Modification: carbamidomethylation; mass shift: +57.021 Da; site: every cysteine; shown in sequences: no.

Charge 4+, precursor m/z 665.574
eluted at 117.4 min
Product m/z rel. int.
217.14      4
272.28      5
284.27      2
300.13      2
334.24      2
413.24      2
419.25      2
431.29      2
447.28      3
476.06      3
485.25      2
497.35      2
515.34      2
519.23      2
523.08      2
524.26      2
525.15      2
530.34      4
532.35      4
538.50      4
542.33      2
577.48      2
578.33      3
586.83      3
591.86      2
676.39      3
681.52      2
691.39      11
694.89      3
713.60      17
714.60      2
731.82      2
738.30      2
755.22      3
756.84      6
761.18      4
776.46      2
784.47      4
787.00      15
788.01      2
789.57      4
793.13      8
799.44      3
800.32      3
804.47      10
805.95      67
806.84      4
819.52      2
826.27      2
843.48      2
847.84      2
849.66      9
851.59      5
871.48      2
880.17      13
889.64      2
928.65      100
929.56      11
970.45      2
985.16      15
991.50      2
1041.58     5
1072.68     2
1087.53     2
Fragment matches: y_2 272.28; y_4 538.50; y_6 799.44; y_8(2+) 497.35; y_12(2+) 713.60; y_13(2+) 787.00; y_14(2+) 851.59; y_15(2+) 880.17; y_16(2+) 928.65; y_17(2+) 985.16; y_18(2+) 1041.58; y_21(3+) 805.95; y_22(3+) 849.66; b_5 578.33; b_6 691.39; b_7 804.47; b_10 1087.53; b_4-H2O 431.29; a_2 217.14
Putative IDs:
1) IMFGEILPGEFVGEM[Oxidation]GHFNHEPR, probable
Mods: oxidation on M15; Molecular formula: C120H175N31O34S2; Theoretical neutral mass: 2658.2359 Da; Explained intensity: 70%; Bond coverage: 13 of 22; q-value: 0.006; Protein: Transcriptional regulator (B9G79_02165, A0A1Z3N4Q6); Neutral mass: 2658.267 Da

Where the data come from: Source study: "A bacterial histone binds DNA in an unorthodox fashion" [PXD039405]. Digestion enzyme: trypsin. How were the ions fragmented? By CID. Fragment masses are of low resolution, good to about 0.5 m/z.